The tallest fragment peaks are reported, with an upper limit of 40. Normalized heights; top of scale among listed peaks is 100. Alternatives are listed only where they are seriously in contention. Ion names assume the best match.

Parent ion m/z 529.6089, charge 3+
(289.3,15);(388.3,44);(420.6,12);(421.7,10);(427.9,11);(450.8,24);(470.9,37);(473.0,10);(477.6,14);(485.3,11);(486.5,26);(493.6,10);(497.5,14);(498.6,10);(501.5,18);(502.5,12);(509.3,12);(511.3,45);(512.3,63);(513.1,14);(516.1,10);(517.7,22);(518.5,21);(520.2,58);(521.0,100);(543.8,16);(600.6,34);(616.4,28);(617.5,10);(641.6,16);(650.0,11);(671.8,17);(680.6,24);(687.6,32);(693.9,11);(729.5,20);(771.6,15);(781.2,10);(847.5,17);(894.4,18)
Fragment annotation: 388.3 -> y(3), 600.6 -> b(11)^2, 687.6 -> y(6), 616.4 -> y(5), 486.5 -> b(4) or b(9)^2, 450.8 -> b(8)^2, 501.5 -> y(4), 543.8 -> b(10)^2, 771.6 -> b(7), 289.3 -> y(2), 477.6 -> b(9)-H2O^2, 693.9 -> y(12)^2, 650.0 -> b(12)^2, 617.5 -> y(5) 13C
Candidates:
- SLREN(deam)GIEADIVNR (fairly high, 90%)
Chemical formula: C65H111N21O25
Calculated mass: 1585.8060 Da
Matched intensity: 33%
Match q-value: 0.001
Order not shown by the fragments: S1-L2, R3-I7, N13-R14

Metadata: Sample origin: Clostridioides difficile 050-P50-2011. Sample details: material: cells (cytoplasmic proteome); genotype: wild type; treatment: high iron; dose: 15 µM iron; time: exponential growth phase; medium: Clostridium difficile minimal medium (CDMM). The digestion used trypsin. Acquisition details: instrument LTQ Orbitrap Elite, fragmentation CID. MS2 resolution: low (0.5 m/z tolerance).